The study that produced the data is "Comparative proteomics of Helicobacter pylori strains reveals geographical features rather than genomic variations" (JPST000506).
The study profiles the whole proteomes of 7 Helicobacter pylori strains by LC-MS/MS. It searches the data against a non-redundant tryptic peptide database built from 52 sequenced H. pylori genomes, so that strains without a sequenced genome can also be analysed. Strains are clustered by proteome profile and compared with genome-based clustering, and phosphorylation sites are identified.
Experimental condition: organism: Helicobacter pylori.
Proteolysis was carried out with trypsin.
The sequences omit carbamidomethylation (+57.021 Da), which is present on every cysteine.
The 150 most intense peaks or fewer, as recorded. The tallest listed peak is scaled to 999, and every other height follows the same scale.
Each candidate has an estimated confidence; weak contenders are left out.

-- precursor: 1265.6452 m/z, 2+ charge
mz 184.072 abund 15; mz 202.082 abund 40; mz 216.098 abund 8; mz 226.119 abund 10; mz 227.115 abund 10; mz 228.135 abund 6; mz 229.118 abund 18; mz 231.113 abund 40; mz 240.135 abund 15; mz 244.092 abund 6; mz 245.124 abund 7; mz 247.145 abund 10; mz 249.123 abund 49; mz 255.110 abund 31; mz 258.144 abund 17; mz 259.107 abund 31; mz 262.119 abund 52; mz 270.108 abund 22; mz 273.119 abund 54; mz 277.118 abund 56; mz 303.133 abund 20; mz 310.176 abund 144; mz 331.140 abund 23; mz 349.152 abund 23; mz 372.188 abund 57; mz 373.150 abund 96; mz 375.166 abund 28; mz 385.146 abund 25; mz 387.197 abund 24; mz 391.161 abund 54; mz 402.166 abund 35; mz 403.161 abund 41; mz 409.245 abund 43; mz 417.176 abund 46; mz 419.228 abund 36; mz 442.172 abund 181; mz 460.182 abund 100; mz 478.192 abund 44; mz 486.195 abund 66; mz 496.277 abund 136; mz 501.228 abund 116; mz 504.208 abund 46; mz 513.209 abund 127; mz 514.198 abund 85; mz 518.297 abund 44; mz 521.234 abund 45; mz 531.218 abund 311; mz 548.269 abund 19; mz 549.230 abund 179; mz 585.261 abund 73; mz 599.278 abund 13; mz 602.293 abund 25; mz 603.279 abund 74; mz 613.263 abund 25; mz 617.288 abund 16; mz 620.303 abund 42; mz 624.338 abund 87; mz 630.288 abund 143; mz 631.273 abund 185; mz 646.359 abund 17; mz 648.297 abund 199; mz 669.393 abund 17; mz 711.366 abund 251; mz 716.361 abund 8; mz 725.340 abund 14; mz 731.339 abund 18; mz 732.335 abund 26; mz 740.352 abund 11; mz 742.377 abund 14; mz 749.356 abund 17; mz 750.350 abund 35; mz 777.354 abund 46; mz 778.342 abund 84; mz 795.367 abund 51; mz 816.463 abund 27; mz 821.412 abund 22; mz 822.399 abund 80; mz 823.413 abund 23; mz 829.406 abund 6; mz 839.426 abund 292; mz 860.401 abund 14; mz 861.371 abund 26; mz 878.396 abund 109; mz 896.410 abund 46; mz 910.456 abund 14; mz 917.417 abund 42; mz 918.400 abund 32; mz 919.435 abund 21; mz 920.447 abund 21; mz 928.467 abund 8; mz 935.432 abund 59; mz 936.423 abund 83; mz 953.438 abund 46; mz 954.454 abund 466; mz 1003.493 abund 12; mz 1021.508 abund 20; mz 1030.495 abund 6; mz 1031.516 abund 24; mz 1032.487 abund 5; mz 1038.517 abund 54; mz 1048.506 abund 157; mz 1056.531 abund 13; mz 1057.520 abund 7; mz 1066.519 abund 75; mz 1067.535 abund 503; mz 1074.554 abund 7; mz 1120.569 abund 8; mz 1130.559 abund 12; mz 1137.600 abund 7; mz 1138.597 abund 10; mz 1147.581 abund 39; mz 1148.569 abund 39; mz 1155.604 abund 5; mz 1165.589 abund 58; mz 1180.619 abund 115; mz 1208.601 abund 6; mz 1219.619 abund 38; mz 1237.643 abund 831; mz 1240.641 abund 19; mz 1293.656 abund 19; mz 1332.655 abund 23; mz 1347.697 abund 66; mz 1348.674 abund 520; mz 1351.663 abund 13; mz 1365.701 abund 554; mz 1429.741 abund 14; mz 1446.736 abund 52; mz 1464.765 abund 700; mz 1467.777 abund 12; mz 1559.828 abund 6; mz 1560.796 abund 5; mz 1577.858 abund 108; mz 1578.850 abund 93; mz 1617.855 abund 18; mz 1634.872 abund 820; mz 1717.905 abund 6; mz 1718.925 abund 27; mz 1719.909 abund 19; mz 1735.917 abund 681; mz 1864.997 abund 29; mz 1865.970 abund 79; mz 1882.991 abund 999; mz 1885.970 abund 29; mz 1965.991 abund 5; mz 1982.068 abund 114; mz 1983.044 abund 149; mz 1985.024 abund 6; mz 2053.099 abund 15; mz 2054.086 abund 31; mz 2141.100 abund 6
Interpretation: EFNSAVFTGLVQGIIDQSQSVYK
Probability correct: 0.99
Modified residues: none
Molecular formula: C114H176N28O37
Share of listed intensity explained: 83%
Backbone bonds with an ion: 20 of 22
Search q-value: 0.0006
Observed mass: 2529.276 Da
Fragment matches: NS-H2O internal 184.072, NS internal 202.082, QS internal 216.098, VQ internal 228.135, ID internal 229.118, SAV-H2O internal 240.135, DQ internal 244.092, VF internal 247.145, a2 249.123, NSA-H2O internal 255.110, SAV internal 258.144, b2-H2O 259.107, FN internal 262.119, NSA internal 273.119, b2 277.118, y2 310.176, FNS-H2O internal 331.140, FNS internal 349.152, NSAV internal 372.188, b3-H2O 373.150, b3 391.161, y3 409.245, AVFT internal 419.228, b4-H2O 460.182, b4 478.192, y4 496.277, a5 521.234, b5-H2O 531.218, b5 549.230, a6 620.303, y5 624.338, b6-H2O 630.288, b6-NH3 631.273, b6 648.297, y6 711.366, b7-H2O 777.354, b7-NH3 778.342, b7 795.367, y7-H2O 821.412, y7-NH3 822.399, y7 839.426, b8-H2O 878.396, b8 896.410, b9-H2O 935.432, b9 953.438, y8 954.454, b10-H2O 1048.506, b10 1066.519, y9 1067.535, a11 1137.600, b11-H2O 1147.581, b11-NH3 1148.569, b11 1165.589, y10 1180.619, y11 1237.643, b12 1293.656, b13-H2O 1332.655, y12-H2O 1347.697, y12-NH3 1348.674, y12 1365.701, b14-NH3 1446.736, y13 1464.765, y14 1577.858, y14 isotope 1578.850, y15-NH3 1617.855, y15 1634.872, y16-H2O 1717.905, y16 1735.917, y17-H2O 1864.997, y17-NH3 1865.970, y17 1882.991, y18 1982.068, y19 2053.099, y19 isotope 2054.086